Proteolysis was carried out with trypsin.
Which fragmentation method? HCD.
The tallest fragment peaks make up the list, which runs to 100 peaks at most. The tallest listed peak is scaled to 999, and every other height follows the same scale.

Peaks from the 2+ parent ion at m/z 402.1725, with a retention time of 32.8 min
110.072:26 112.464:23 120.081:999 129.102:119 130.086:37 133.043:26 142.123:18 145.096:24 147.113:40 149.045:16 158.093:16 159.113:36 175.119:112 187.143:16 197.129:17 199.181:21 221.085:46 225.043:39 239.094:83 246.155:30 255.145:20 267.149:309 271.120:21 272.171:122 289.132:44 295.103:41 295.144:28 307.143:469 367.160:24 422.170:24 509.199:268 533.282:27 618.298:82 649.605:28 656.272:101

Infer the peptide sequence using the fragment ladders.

The neutral mass of the precursor (m/z 402.1725, 2+) is 802.330 Da.

y ladder as read from the C-terminus, with water plus a proton (19.018) as the base:
y1 147.113: +128.095 = K
y2 307.143: +160.030 = C(+57.02)
y3 422.170: +115.027 = D
y4 509.199: +87.029 = S
y5 656.272: +147.073 = F
MH+ minus the last y ion: 147.07 = F

Result: FFSDC(cam)K, 802.332 Da (calculated).

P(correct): 99%
Peak identities:
ion	m/z
immonium F	120.081
y1-18	129.102
y1-17	130.086
immonium C(cam)	133.043
y1	147.113
a2	267.149
y2-18	289.132
b2	295.144
y2	307.143
y3	422.170
y4	509.199
y5	656.272